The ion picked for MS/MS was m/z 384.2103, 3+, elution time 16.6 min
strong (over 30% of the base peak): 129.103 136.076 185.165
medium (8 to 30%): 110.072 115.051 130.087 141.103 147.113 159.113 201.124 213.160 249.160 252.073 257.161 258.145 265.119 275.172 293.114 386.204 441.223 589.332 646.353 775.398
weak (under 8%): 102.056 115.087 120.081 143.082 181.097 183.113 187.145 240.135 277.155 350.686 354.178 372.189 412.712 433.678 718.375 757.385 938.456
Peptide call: VLYEK[GG]EQK
Confidence in the match: 0.99
Other possibilities: none found
Mods: a diglycine remnant of ubiquitin on K5; Precursor error: +5.3 ppm; Protein match: Cleavage and polyadenylation specificity factor subunit 1 (CPSF1, Q10570); Residues the ladder does not order: V1-L2, K5-E6
Annotated peaks:
136.076  immonium Y
185.165  a2
129.103  y1-18
265.119  int(YE-28)
249.160  int(LY-28)
646.353  y4
147.113  y1
258.145  y2-17
213.160  b2
130.087  y1-17
775.398  y5
275.172  y2
293.114  int(YE)
386.204  y3-18
257.161  y2-18
277.155  int(LY)
372.189  int(EK[GG])
354.178  int(EK[GG]-18)
757.385  y5-18
102.056  immonium E
938.456  y6

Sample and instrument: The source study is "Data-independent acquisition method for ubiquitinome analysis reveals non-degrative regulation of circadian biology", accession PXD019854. The biological source of the sample is Homo sapiens. The sample: strain: U2OS; material: cells; treatment: MG132 (proteasome inhibitor); dose: 10 µM; time: 4 h; medium: DMEM with 10% fetal bovine serum; extract: diGly (K-ε-GG) antibody enrichment; fraction: pool P2. Proteolytic enzyme: trypsin. Recorded with HCD fragmentation (instrument: Q Exactive).